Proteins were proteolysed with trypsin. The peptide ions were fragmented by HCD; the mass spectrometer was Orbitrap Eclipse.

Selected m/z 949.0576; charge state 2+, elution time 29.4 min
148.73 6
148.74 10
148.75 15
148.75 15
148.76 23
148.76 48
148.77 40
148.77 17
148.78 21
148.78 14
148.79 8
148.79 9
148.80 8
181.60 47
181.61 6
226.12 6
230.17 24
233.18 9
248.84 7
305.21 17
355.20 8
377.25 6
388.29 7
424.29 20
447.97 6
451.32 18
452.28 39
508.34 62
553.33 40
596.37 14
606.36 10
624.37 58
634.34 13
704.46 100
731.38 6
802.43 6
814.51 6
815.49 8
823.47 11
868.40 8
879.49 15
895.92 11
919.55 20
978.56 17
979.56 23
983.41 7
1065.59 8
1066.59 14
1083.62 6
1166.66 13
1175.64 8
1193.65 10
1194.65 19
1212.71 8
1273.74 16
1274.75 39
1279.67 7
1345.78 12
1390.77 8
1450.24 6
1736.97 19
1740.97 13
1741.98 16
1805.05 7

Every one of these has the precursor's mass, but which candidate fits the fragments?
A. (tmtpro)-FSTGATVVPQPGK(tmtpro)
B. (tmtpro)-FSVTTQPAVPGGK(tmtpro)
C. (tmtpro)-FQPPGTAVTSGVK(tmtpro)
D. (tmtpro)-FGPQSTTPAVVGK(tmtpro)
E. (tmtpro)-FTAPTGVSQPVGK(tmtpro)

Option E: (tmtpro)-FTAPTGVSQPVGK(tmtpro). The b and y ion matches total 3 for A, 4 for B, 2 for C, 4 for D and 12 for E.

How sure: firm, 99%
Peaks accounted for:
int(QP)	226.12
tag ion	305.21
int(PTGV)	355.20
a1	424.29
y1	451.32
b1	452.28
y2	508.34
b2	553.33
a3	596.37
b3-H2O	606.36
b3	624.37
y4	704.46
y5-NH3	815.49
b6	879.49
y6	919.55
b7	978.56
b8	1065.59
b9-H2O	1175.64
b9	1193.65
y10	1273.74